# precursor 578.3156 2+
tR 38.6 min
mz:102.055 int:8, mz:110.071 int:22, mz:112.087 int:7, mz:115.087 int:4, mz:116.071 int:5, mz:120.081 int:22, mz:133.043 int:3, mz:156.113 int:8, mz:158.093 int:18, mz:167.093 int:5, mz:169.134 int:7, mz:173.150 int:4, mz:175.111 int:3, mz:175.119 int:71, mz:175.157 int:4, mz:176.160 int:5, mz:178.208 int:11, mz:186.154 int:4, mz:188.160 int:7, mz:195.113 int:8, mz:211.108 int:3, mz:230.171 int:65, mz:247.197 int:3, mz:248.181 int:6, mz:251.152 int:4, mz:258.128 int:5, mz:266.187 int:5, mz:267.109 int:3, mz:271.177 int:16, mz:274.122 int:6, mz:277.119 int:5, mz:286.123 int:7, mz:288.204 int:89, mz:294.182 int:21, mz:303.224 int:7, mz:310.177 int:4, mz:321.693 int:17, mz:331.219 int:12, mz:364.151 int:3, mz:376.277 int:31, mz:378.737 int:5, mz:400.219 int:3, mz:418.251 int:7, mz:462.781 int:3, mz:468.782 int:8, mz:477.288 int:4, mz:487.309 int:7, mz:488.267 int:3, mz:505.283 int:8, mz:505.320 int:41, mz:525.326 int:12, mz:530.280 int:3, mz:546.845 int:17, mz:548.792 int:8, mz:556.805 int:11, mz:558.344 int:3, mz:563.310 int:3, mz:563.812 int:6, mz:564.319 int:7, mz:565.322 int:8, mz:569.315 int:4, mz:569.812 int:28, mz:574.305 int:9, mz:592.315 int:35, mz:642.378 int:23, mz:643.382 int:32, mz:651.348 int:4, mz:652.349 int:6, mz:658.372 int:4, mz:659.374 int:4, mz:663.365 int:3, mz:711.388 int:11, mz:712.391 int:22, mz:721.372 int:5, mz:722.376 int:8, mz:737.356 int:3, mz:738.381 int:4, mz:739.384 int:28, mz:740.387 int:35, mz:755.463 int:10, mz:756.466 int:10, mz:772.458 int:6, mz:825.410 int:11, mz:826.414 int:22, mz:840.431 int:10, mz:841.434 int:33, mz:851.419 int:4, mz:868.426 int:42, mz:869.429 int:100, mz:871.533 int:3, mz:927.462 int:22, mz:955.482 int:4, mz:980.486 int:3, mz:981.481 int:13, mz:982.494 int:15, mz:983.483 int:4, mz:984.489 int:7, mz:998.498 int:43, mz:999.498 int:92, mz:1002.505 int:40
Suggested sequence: [+229.1629]-TSSSFELR (99%)
Modifications: a TMT 6/10/11-plex tag on the N-terminus | Cleavages seen: 7 of 7
Interpreted peaks:
* 102.055 = imm(E)
* 112.087 = imm(R-NH3)
* 120.081 = imm(F)
* 158.093 = y1-NH3
* 175.119 = y1
* 230.171 = tag ion
* 271.177 = y2-NH3
* 288.204 = y2
* 303.224 = a1
* 331.219 = b1
* 364.151 = int(SFE)
* 400.219 = y3-NH3
* 418.251 = b2
* 477.288 = a3
* 505.283 = b3
* 564.319 = y4
* 569.315 = prec-H2O 2+
* 574.305 = b4-H2O
* 592.315 = b4
* 651.348 = y5
* 711.388 = a5
* 721.372 = b5-H2O
* 738.381 = y6
* 739.384 = b5
* 825.410 = y7
* 840.431 = a6
* 868.426 = b6

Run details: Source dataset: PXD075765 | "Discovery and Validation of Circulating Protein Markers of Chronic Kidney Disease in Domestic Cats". Sampled organism(s): Felis catus. Proteins were digested with trypsin. Instrument of acquisition: Orbitrap Fusion Lumos.